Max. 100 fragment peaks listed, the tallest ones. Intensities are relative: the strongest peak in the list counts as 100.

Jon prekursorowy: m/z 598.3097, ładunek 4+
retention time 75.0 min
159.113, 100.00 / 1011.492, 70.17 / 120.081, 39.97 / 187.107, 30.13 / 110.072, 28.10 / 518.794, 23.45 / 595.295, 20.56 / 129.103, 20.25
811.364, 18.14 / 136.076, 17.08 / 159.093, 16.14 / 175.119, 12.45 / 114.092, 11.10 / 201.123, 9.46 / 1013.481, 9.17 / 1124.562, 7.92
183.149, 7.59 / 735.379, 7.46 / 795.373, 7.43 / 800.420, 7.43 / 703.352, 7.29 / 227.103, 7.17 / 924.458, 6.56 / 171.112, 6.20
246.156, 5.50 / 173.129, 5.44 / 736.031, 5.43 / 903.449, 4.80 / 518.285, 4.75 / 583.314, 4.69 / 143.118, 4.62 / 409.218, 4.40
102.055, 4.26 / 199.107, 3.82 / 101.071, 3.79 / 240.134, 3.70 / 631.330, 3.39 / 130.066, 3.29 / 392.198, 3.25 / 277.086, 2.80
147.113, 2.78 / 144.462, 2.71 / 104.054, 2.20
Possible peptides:
* SVVTM[Oxidation]EKPLQHISLTDWYAR 99%
Mods: oxidation on M5
Mass error: -0.1 ppm
Backbone bonds with an ion: 11 of 19
Precursor neutral mass: 2389.210 Da
What each peak is: 101.07 is immonium Q; 102.06 is immonium E; 104.05 is immonium M; 110.07 is immonium H; 136.08 is immonium Y; 159.09 is immonium W; 159.11 is a2; 173.13 is int(VT-CO); 175.12 is y1; 187.11 is b2; 201.12 is int(VT); 246.16 is y2; 277.09 is int(M[Oxidation]E); 392.20 is y3-NH3; 409.22 is y3; 595.30 is y4; 631.33 is y10(2+); 735.38 is y18(3+); 800.42 is y13(2+); 811.36 is y6; 924.46 is y7; 1011.49 is y8; 1124.56 is y9

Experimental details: Organism of origin: Drosophila melanogaster. Experimental condition: strain: w1118; material: sperm from seminal vesicles; time: 7 days old; medium: cornmeal medium. The enzyme used for digestion was trypsin. Instrument used: Q Exactive.